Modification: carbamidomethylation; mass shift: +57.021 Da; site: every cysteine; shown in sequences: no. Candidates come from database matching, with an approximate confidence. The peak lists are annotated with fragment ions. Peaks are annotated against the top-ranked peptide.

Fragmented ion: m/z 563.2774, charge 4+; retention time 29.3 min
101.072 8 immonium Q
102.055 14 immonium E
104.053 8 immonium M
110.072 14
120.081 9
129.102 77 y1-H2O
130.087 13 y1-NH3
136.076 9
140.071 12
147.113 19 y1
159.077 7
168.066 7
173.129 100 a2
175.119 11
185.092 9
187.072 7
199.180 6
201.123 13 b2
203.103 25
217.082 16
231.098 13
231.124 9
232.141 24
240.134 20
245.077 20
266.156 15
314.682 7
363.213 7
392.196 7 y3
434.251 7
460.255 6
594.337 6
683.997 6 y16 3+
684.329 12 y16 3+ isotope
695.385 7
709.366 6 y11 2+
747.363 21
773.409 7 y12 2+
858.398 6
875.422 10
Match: SLDEMEKQQREQVEKNMK 0.90
Calculated monoisotopic mass: 2249.0780 Da; Bonds covered: 5 of 17; Organism: Homo sapiens

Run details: Species: Homo sapiens. Recorded for this sample: material: peripheral blood mononuclear cells; treatment: inflammatory stimulation; extract: nuclear proteins; method: Q Exactive LC-MS/MS. Digestion: trypsin. Fragment ions were generated by HCD.